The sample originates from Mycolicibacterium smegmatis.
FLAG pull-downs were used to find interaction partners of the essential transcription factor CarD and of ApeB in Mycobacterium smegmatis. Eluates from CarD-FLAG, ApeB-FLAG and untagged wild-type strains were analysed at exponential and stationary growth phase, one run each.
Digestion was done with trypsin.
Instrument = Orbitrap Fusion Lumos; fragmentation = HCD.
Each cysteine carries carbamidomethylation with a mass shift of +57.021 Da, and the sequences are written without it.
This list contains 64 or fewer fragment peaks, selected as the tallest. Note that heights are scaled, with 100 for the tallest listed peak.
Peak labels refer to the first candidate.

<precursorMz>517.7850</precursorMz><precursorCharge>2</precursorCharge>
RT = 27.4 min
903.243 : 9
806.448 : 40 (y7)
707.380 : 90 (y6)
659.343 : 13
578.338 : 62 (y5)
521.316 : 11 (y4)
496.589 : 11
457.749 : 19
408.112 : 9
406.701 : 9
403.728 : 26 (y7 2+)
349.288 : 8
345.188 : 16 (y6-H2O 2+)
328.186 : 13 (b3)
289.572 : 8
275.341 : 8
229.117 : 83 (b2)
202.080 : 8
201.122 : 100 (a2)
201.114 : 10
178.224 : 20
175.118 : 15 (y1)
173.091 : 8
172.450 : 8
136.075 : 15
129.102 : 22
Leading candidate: DLVEGFAKR
How sure: secure
Mods: none
Calculated monoisotopic mass: 1033.5556 Da
Error: -0.2 ppm
Matched intensity: 71%
Bonds covered: 5 of 8
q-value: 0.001
Protein match: O-antigen export system, permease protein (MSMEG_6369, A0R5Z3)
Location: 19-27
Protein's organism: Mycolicibacterium smegmatis